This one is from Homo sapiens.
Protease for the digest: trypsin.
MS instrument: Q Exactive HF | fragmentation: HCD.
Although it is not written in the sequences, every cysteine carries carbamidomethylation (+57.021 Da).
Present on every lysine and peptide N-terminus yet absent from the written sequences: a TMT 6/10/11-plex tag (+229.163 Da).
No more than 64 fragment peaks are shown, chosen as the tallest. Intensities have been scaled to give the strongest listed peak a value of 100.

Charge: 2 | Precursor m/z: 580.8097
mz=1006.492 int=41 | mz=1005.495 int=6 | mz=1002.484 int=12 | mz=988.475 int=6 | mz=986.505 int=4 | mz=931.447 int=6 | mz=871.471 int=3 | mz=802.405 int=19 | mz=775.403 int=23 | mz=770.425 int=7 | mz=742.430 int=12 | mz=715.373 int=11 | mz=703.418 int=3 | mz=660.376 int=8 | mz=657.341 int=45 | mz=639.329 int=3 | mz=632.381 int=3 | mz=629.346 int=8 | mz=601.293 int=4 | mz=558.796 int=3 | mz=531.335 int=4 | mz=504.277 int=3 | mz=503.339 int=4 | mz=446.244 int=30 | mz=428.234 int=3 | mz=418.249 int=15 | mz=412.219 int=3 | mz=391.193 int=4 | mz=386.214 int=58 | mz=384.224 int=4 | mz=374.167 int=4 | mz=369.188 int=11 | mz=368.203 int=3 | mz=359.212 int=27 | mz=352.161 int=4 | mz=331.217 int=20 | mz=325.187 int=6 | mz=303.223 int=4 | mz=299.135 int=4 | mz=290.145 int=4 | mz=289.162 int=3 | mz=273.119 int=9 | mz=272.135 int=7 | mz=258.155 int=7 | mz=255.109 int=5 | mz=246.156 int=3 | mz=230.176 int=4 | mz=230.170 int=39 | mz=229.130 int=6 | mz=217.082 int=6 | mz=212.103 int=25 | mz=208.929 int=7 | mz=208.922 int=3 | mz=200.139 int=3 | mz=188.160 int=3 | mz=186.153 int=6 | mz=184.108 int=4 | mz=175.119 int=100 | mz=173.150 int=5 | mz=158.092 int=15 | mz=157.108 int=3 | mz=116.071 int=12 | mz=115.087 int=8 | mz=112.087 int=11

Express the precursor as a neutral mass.
1159.605 Da, where the mass equals 2 times (m/z − 1.00728).

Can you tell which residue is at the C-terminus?
R (arginine).

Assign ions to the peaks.
y1 at 175.119; y2 at 290.145; y3 at 391.193; y4 at 504.277; y6 at 715.373; y7 at 802.405; b1 at 359.212; b2 at 446.244; b4 at 657.341; b5 at 770.425; b6 at 871.471; b7 at 986.505; y1-H2O at 157.108; y1-NH3 at 158.092; y2-H2O at 272.135; y2-NH3 at 273.119; y3-NH3 at 374.167; y5-NH3 at 601.293; b2-H2O at 428.234; b4-H2O at 639.329; a1 at 331.217; a2 at 418.249; a4 at 629.346; a5 at 742.430; int PN-CO at 184.108; int PN at 212.103; int TD at 217.082; int SPN at 299.135; int PNI at 325.187; int SPNI at 412.219; imm(R-NH3) at 112.087; intact tag at 230.170

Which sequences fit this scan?
ESPNITDR (confidence 99%)

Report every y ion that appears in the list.
y1, y2, y3, y4, y6 and y7.

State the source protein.
Isoleucine--tRNA ligase, cytoplasmic (IARS1, P41252), residues 687 to 694.